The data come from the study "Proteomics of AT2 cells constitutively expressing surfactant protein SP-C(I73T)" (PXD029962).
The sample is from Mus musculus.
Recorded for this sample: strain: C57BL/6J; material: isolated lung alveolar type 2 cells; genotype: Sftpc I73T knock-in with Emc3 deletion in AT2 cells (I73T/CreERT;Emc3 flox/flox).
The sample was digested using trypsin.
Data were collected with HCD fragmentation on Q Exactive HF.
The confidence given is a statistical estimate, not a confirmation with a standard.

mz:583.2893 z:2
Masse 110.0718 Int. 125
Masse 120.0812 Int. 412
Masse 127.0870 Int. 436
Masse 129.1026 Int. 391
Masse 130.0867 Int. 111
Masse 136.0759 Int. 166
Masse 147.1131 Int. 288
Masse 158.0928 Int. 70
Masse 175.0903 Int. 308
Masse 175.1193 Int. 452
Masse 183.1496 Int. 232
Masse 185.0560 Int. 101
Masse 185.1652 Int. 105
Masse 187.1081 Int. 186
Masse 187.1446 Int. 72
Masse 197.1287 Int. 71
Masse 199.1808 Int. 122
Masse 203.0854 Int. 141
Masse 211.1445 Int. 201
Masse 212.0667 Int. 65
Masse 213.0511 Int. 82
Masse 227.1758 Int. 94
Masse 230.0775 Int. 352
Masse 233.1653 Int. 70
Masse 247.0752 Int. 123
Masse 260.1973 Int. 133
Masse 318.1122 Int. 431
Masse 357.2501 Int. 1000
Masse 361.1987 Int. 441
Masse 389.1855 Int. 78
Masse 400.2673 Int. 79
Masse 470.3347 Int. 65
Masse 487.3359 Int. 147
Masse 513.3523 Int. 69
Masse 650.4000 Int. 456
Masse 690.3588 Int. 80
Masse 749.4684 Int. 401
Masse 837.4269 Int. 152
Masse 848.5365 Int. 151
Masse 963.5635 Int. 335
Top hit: DNVFLTDWR 99%
Modifications: none
Chemical formula: C53H76N14O16
Precursor error: +6.6 ppm
Protein: Low-density lipoprotein receptor-related protein 2 (Lrp2, A2ARV4)
Protein positions: 923-931
Taxon: Mus musculus
Neutral mass: 1164.564 Da
Residues the ladder does not order: D1-N2, F4-D7
Marked peaks:
175.1193 y1
361.1987 y2
120.0812 Imm-F
230.0775 b2
837.4269 y6
213.0511 b2-NH3
158.0928 y1-NH3
212.0667 b2-H2O